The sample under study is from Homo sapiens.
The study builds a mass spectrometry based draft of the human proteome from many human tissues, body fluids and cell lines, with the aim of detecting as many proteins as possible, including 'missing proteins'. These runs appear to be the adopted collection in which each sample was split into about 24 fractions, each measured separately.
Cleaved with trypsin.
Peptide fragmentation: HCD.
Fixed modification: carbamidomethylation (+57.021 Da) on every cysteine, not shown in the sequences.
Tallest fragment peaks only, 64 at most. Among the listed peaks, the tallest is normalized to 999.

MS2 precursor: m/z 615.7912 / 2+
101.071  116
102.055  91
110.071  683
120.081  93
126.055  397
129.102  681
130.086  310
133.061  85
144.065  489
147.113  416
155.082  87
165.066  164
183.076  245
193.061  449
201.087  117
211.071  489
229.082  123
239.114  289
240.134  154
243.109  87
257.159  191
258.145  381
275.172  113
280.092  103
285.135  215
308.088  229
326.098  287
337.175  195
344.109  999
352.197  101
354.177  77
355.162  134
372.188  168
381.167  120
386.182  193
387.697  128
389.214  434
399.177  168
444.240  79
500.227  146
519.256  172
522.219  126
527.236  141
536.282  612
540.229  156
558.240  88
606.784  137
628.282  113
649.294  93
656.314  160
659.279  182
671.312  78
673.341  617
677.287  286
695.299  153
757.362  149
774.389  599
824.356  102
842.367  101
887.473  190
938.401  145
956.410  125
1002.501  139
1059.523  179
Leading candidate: [+42.0106]-EGDLTHFNQK
Match confidence: near certain
PTMs: acetylation on the N-terminus
Theoretical neutral mass: 1229.5677 Da
Explained intensity: 81%
Taxon: Homo sapiens
Neutral mass: 1229.568 Da
Fragment annotation:
101.071	imm Q
102.055	imm E
110.071	imm H
120.081	imm F
129.102	y1-H2O
130.086	y1-NH3
144.065	a1
147.113	y1
201.087	a2
211.071	b2-H2O
229.082	b2
239.114	int TH
243.109	int NQ
257.159	y2-H2O
258.145	y2-NH3
275.172	y2
285.135	int HF
326.098	b3-H2O
337.175	y5 2+
344.109	b3
352.197	int LTH
372.188	y3-NH3
386.182	int THF
387.697	y6 2+
389.214	y3
399.177	int HFN
444.240	y7 2+
500.227	int THFN
519.256	y4-NH3
527.236	int HFNQ
536.282	y4
540.229	b5-H2O
558.240	b5
606.784	prec-H2O 2+
656.314	y5-NH3
673.341	y5
677.287	b6-H2O
695.299	b6
757.362	y6-NH3
774.389	y6
824.356	b7-H2O
842.367	b7
887.473	y7
938.401	b8-H2O
956.410	b8
1002.501	y8
1059.523	y9